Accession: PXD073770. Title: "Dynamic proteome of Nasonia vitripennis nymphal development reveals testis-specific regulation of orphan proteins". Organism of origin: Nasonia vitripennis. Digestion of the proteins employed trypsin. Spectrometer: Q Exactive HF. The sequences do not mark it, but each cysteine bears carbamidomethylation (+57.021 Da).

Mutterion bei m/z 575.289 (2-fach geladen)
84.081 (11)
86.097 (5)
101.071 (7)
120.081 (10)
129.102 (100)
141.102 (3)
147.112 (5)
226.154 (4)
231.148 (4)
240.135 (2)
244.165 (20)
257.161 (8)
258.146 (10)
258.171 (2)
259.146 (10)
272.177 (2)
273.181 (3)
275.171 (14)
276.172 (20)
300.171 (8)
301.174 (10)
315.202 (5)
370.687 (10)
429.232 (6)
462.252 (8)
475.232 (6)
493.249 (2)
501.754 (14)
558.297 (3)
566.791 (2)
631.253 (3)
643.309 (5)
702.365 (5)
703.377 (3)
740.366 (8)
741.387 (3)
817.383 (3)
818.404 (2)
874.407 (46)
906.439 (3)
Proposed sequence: FKGDQVCAPK
Confidence: firm, 99%
Modifications: only the fixed ones
Elemental formula: C50H80N14O15S
Calculated monoisotopic mass: 1148.5648 Da
Bond coverage: 8 of 9
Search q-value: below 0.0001
Protein match: Nucleoside phosphorylase domain-containing protein (100123316, A0A7M7IZJ1)
Residues: 332-341
Protein's organism: Nasonia vitripennis
Precursor neutral mass: 1148.563 Da
Stretches of unproven order: Q5-V6
Peak annotations: 129.102: y1-H2O, 874.407: y8, 276.172: b2, 244.165: y2, 501.754: y9++, 84.081: K-NH3 immonium, 120.081: F immonium, 259.146: b2-NH3, 101.071: Q immonium, 475.232: y4, 315.202: y3, 147.112: y1, 702.365: y6, 226.154: y2-H2O, 817.383: y7